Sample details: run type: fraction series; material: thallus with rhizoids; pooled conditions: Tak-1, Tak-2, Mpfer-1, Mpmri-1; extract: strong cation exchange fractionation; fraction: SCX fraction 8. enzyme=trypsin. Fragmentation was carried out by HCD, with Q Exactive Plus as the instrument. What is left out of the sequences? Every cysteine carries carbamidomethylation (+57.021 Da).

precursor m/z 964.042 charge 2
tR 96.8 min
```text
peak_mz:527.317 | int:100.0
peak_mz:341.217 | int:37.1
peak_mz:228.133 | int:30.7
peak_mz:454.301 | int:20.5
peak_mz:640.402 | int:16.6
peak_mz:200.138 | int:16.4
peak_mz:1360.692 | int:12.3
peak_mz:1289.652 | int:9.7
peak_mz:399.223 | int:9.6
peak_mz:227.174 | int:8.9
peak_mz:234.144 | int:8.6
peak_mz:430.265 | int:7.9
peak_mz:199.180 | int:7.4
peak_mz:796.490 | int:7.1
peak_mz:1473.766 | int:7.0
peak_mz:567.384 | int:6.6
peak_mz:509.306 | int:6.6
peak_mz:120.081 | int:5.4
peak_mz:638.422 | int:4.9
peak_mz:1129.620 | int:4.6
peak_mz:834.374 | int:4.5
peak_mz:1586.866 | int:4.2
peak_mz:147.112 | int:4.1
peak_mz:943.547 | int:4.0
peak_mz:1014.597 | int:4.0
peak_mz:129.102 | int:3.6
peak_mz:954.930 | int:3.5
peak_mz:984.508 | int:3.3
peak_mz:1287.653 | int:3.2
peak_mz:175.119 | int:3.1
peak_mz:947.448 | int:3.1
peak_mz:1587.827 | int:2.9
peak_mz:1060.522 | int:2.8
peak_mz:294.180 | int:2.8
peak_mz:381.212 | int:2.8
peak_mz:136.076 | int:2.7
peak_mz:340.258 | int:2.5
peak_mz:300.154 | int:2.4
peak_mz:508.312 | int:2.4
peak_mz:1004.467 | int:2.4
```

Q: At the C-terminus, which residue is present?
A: That is lysine (K).

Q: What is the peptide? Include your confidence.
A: NIILLACDAFGVLPPVSK, 0.99

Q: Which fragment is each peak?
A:
Imm-F	120.08
y1-H2O	129.10
y1	147.11
internal II-CO	199.18
a2	200.14
internal II	227.17
b2	228.13
y2	234.14
internal PPV	294.18
internal IIL	340.26
b3	341.22
internal PPVS	381.21
y4	430.27
b4	454.30
y5-H2O	509.31
y5	527.32
b5	567.38
b6	638.42
y6	640.40
y8	796.49
b9	984.51
y10	1014.60
y11	1129.62
y12	1289.65
y13	1360.69
y14	1473.77
y15	1586.87

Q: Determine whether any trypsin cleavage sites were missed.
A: Count: 0.

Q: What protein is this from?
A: phosphoenolpyruvate carboxykinase (ATP) (AXG93_2351s1120, A0A176W4S7), residues 709 to 726; it is shared, with other genes numbering 1.

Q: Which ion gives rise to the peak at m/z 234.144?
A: Assignment for m/z 234.144: y2, i.e. the last 2 residues (SK), charge 1+.

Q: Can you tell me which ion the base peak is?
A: The signal at m/z 527.317 corresponds to y5, namely the last 5 residues (PPVSK), charge 1+.